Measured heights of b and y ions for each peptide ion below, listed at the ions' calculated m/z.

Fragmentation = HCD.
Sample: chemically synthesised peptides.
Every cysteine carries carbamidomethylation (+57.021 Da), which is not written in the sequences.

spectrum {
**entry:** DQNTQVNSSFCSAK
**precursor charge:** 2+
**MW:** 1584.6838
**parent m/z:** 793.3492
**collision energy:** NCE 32
m/z rel_int annotation
147.1128 11 y_1
218.1499 11 y_2
244.0928 64 b_2
305.1819 20 y_3
358.1357 19 b_3
459.1834 25 b_4
465.2126 32 y_4
587.2420 6 b_5
612.2810 21 y_5
686.3104 7 b_6
699.3130 24 y_6
786.3451 34 y_7
900.3880 100 y_8
999.4564 80 y_9
1127.5150 35 y_10
1228.5626 29 y_11
1342.6056 20 y_12
}

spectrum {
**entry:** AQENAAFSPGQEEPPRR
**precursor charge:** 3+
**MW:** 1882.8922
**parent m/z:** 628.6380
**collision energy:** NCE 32
m/z rel_int annotation
175.1190 15 y_1
200.1030 45 b_2
263.1664 7 y_4^2
327.6877 1 y_5^2
329.1456 8 b_3
443.1885 2 b_4
484.7491 1 y_8^2
514.2256 5 b_5
525.3256 33 y_4
533.2755 33 y_9^2
576.7914 32 y_10^2
585.2627 2 b_6
650.3256 53 y_11^2
654.3682 6 y_5
685.8442 70 y_12^2
721.3628 42 y_13^2
778.3842 57 y_14^2
783.4108 2 y_6
842.9055 100 y_15^2
968.4908 1 y_8
1065.5436 4 y_9
1152.5756 2 y_10
}

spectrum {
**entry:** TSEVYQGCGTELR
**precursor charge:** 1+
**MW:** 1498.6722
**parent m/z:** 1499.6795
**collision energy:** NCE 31
m/z rel_int annotation
175.1190 64 y_1
288.2030 100 y_2
318.1296 16 b_3
575.3148 19 y_5
580.2613 18 b_5
792.3669 18 y_7
1182.5571 59 y_10
}

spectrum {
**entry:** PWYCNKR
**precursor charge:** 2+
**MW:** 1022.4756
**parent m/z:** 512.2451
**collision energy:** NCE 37
m/z rel_int annotation
175.1190 24 y_1
284.1393 27 b_2
289.1474 1 y_4^2
303.2139 4 y_2
370.6790 3 y_5^2
417.2568 5 y_3
447.2027 2 b_3
463.7187 6 y_6^2
577.2875 25 y_4
740.3508 100 y_5
926.4301 63 y_6
}

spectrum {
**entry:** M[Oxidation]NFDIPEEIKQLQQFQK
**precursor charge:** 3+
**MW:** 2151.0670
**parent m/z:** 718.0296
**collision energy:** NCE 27
m/z rel_int annotation
147.1128 5 y_1
262.0856 25 b_2
275.1714 3 y_2
409.1540 12 b_3
422.2398 4 y_3
524.1810 10 b_4
524.3009 4 y_8^2
550.2984 4 y_4
580.8430 4 y_9^2
637.2650 7 b_5
645.3643 3 y_10^2
678.3569 6 y_5
709.8856 4 y_11^2
737.8660 1 b_12^2
758.4119 100 y_12^2
791.4410 6 y_6
801.8953 1 b_13^2
814.9540 19 y_13^2
865.9246 1 b_14^2
872.4674 38 y_14^2
919.4996 9 y_7
939.4587 1 b_15^2
946.0016 32 y_15^2
992.4030 1 b_8
1003.0231 7 y_16^2
1047.5946 6 y_8
1105.4871 1 b_9
1160.6786 2 y_9
1289.7212 1 y_10
1418.7638 1 y_11
1515.8165 3 y_12
}

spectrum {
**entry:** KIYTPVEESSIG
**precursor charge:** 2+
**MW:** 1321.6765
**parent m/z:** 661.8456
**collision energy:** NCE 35
m/z rel_int annotation
189.1234 100 y_2
242.1863 14 b_2
276.1554 6 y_3
351.7129 8 b_6^2
363.1874 4 y_4
405.2496 32 b_3
416.2342 17 b_7^2
480.7555 12 b_8^2
506.2973 87 b_4
603.3501 17 b_5
702.4185 95 b_6
817.3938 4 y_8
831.4611 100 b_7
960.5037 29 b_8
1047.5356 10 b_9
1134.5677 33 b_10
}

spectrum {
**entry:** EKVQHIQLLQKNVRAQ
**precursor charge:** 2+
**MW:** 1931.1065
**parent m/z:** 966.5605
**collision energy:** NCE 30
m/z rel_int annotation
258.1448 23 b_2
357.2133 36 b_3
587.3260 61 y_5
622.3307 80 b_5
715.4210 50 y_6
724.4282 52 y_12^2
735.4148 48 b_6
779.9568 73 b_13^2
788.4575 32 y_13^2
837.9918 36 y_14^2
843.4796 66 y_7
956.5636 100 y_8
}

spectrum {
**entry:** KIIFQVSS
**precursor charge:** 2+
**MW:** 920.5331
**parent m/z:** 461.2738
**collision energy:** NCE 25
m/z rel_int annotation
106.0499 28 y_1
193.0819 79 y_2
242.1863 5 b_2
292.1503 12 y_3
315.7023 27 b_5^2
355.2704 26 b_3
365.2365 14 b_6^2
408.7525 37 b_7^2
420.2089 7 y_4
502.3388 12 b_4
567.2773 14 y_5
630.3973 52 b_5
680.3614 3 y_6
729.4658 100 b_6
816.4978 26 b_7
}

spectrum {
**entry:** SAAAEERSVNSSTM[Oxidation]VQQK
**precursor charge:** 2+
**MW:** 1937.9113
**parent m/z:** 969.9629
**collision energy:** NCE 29
m/z rel_int annotation
230.1135 49 b_3
275.1714 73 y_2
301.1506 36 b_4
403.2299 86 y_3
502.2984 51 y_4
690.8486 46 y_12^2
755.3699 87 y_13^2
901.4374 100 b_9
924.4455 39 y_8
1015.4803 89 b_10
1102.5123 46 b_11
1189.5443 74 b_12
1437.6274 62 b_14
1536.6959 71 b_15
1664.7544 53 b_16
}